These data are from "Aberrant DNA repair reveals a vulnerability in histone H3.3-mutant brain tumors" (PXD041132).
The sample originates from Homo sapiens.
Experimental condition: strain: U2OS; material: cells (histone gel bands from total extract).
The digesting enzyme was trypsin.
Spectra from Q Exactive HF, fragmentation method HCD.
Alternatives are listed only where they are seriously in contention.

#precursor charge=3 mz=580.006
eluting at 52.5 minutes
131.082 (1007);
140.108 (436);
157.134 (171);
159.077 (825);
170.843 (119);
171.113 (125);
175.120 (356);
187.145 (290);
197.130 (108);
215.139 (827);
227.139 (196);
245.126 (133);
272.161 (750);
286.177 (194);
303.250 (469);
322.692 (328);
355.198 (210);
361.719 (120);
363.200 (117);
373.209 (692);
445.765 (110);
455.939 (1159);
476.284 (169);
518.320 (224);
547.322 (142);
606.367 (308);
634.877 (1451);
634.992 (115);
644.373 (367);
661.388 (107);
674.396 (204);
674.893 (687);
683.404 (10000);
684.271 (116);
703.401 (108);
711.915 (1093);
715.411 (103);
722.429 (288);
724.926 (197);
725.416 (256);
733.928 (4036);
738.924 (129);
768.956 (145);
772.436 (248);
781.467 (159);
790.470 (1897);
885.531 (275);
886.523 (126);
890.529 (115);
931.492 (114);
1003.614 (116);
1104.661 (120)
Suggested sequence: SAITPGGLRLGAPALTSR
Estimated confidence: very high, 99%
Competing matches: none found
Modifications: none
Formula: C75H132N24O23
Matched intensity: 81%
Cleavages seen: 12 of 17
From protein: Serine hydroxymethyltransferase, mitochondrial (SHMT2, P34897)
Location: 417-434
Species: Homo sapiens
Measured neutral mass: 1736.996 Da
Ion assignments: {"a2": 131.082, "b2": 159.077, "int. GL": 171.113, "y1": 175.120, "int. IT-28": 187.145, "int. IT-18": 197.130, "int. IT": 215.139, "y2-17": 245.126, "b3": 272.161, "int. AIT": 286.177, "y6^2+": 322.692, "b4-18": 355.198, "y3": 363.200, "b4": 373.209, "y4": 476.284, "y5": 547.322, "y12^2+": 606.367, "y13^2+": 634.877, "y6": 644.373, "y14-18^2+": 674.396, "y14-17^2+": 674.893, "y14^2+": 683.404, "y7": 715.411, "y15-18^2+": 724.926, "y15-17^2+": 725.416, "y15^2+": 733.928, "y8": 772.436, "y16-18^2+": 781.467, "y16^2+": 790.470}